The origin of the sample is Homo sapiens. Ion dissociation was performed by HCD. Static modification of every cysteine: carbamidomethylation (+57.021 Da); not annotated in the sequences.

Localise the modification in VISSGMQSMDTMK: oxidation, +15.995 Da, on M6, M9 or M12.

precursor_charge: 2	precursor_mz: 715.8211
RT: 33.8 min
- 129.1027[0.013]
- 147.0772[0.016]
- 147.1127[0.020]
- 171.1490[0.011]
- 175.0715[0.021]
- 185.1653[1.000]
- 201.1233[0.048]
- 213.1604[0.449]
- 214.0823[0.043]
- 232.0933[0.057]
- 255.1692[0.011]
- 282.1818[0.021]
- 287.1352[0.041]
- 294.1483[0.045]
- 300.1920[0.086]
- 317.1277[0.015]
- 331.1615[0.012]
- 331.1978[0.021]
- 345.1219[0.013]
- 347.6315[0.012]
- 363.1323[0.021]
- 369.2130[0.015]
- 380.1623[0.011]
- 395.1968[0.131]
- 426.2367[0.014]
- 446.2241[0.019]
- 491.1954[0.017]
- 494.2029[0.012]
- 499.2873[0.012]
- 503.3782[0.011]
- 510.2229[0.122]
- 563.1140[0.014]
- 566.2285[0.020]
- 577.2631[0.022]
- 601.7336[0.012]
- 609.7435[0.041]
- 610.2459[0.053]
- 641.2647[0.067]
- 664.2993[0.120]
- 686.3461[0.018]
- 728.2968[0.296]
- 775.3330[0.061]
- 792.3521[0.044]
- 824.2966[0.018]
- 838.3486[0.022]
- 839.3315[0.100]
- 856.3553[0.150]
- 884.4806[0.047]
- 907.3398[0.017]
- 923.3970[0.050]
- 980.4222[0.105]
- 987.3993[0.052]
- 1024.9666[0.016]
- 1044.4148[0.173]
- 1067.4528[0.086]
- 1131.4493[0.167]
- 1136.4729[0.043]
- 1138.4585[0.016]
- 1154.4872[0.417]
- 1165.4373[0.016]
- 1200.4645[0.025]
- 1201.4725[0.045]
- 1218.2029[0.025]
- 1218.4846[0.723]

M12 accounts for y2 at 294.1483, y3 at 395.1968 and y4 at 510.2229, which M9 cannot do. Checked against y3 at 395.1968, y6 at 728.2968 and y7 at 856.3553: M12 fits, no fit for M6. The site is M12, that is, VISSGMQSMDTM[+15.9949]K.

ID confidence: 0.99
Ion assignments: {"129.1027": "y1-H2O", "147.0772": "internal SS-CO", "147.1127": "y1", "175.0715": "internal SS", "185.1653": "a2", "201.1233": "internal IS", "213.1604": "b2", "214.0823": "internal SSG-H2O", "232.0933": "internal SSG", "282.1818": "b3-H2O", "294.1483": "y2", "300.1920": "b3", "317.1277": "internal GMQ", "331.1978": "y3-CH4SO", "363.1323": "internal SSGM", "369.2130": "b4-H2O", "395.1968": "y3", "426.2367": "b5-H2O", "446.2241": "y4-CH4SO", "494.2029": "y8++", "510.2229": "y4", "566.2285": "y10++", "577.2631": "y5-CH4SO", "609.7435": "y11++", "610.2459": "y11++ isotope", "641.2647": "y5", "664.2993": "y6-CH4SO", "728.2968": "y6", "792.3521": "y7-CH4SO", "838.3486": "y7-H2O", "839.3315": "y7-NH3", "856.3553": "y7", "923.3970": "y8-CH4SO", "980.4222": "y9-CH4SO", "987.3993": "y8", "1044.4148": "y9", "1067.4528": "y10-CH4SO", "1131.4493": "y10", "1154.4872": "y11-CH4SO", "1200.4645": "y11-H2O", "1218.4846": "y11"}